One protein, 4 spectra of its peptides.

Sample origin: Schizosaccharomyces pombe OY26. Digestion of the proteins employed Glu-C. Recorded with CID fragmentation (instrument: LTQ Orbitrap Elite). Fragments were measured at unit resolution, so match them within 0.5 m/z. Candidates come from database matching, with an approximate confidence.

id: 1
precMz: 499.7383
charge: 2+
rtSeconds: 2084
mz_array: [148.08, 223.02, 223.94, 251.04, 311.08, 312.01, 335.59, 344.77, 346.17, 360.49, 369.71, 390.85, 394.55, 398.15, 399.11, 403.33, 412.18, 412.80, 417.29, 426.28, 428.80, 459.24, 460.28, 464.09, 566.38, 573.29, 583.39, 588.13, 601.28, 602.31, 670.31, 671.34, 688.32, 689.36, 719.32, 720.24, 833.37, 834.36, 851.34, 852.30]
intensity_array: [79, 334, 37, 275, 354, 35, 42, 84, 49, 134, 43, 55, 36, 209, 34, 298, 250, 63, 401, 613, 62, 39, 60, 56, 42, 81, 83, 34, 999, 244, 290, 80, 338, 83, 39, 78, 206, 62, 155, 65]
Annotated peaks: 148.08 (y1), 311.08 (y2), 398.15 (y3), 719.32 (y6), 360.49 (y6++), 428.80 (y7++), 417.29 (b4), 601.28 (b6), 688.32 (b7), 344.77 (b7++), 851.34 (b8), 426.28 (b8++), 583.39 (b6-H2O), 670.31 (b7-H2O), 833.37 (b8-H2O), 460.28 (a5), 573.29 (a6), 602.31 (b6 isotope), 671.34 (b7-H2O isotope), 689.36 (b7 isotope), 834.36 (b8-H2O isotope), 852.30 (b8 isotope)
Proposed peptide: AAHHAISYE (prob. 99%)

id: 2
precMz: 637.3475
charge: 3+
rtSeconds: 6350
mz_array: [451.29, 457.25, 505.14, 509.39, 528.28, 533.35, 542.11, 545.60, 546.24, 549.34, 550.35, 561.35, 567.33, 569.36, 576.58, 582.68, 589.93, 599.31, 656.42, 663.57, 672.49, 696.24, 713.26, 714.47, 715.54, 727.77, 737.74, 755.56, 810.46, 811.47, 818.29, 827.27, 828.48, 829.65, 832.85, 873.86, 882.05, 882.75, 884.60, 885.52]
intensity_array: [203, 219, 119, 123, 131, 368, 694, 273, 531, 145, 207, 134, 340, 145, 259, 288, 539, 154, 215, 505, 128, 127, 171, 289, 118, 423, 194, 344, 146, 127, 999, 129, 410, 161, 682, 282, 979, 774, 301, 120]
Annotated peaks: 457.25 (y4), 528.28 (y5), 656.42 (y6), 755.56 (y7), 884.60 (y8), 542.11 (y10++), 672.49 (y12++), 827.27 (y15++), 567.33 (b5), 714.47 (b6), 828.48 (b7), 727.77 (b13++), 832.85 (b15++), 882.05 (b16++), 451.29 (b4-NH3), 549.34 (b5-H2O), 550.35 (b5-NH3), 810.46 (b7-H2O), 569.36 (b10-H2O++), 715.54 (b6 isotope), 829.65 (b7 isotope), 885.52 (y8 isotope)
Proposed peptide: QEPLVFNPTEVKAPLVE (prob. 99%)

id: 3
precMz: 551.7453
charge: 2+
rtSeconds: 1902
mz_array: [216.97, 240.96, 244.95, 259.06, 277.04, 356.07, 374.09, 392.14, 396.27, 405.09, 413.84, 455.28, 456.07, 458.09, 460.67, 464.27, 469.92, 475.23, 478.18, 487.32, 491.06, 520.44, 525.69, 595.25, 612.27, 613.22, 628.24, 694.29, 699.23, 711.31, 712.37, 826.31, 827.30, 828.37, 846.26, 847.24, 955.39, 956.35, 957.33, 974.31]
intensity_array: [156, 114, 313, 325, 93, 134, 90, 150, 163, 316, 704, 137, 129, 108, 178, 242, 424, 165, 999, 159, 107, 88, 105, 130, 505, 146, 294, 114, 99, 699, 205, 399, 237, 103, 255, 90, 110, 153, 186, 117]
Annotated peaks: 277.04 (y2), 392.14 (y3), 491.06 (y4), 628.24 (y5), 846.26 (y7), 974.31 (y8), 475.23 (b4), 612.27 (b5), 711.31 (b6), 826.31 (b7), 413.84 (b7++), 955.39 (b8), 478.18 (b8++), 259.06 (y2-H2O), 374.09 (y3-H2O), 956.35 (y8-H2O), 957.33 (y8-NH3), 458.09 (b4-NH3), 595.25 (b5-NH3), 694.29 (b6-NH3), 613.22 (b5 isotope), 712.37 (b6 isotope), 827.30 (b7 isotope), 847.24 (y7 isotope)
Proposed peptide: KQSMHVDEE (prob. 99%)

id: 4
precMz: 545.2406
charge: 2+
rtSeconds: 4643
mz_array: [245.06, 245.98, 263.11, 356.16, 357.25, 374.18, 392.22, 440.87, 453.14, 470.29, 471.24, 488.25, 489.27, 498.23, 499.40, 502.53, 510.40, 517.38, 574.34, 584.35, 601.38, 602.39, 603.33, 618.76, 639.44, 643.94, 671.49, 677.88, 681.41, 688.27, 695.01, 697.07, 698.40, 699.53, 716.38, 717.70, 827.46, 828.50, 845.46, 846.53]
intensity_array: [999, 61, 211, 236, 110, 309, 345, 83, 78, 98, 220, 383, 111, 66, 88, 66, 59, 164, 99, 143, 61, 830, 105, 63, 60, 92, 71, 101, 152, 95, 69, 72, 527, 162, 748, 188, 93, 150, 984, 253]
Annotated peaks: 374.18 (y3), 488.25 (y4), 601.38 (y5), 698.40 (y6), 827.46 (y7), 263.11 (b2), 392.22 (b3), 489.27 (b4), 602.39 (b5), 716.38 (b6), 845.46 (b7), 356.16 (y3-H2O), 470.29 (y4-H2O), 681.41 (y6-NH3), 574.34 (a5), 245.06 (y2 or b2-H2O), 471.24 (b4-H2O or y4-NH3), 584.35 (b5-H2O or y5-NH3), 603.33 (b5 isotope), 699.53 (y6 isotope), 846.53 (b7 isotope)
Proposed peptide: FDEPINEPE (prob. 99%)

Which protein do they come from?
Calnexin homolog (cal1, P36581).

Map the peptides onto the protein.
QEPLVFNPTEVKAPLVE (28-44), AAHHAISYE (98-106), FDEPINEPE (107-115), KQSMHVDEE (440-448).

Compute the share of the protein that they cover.
Of 560 residues, they cover 44 (8%).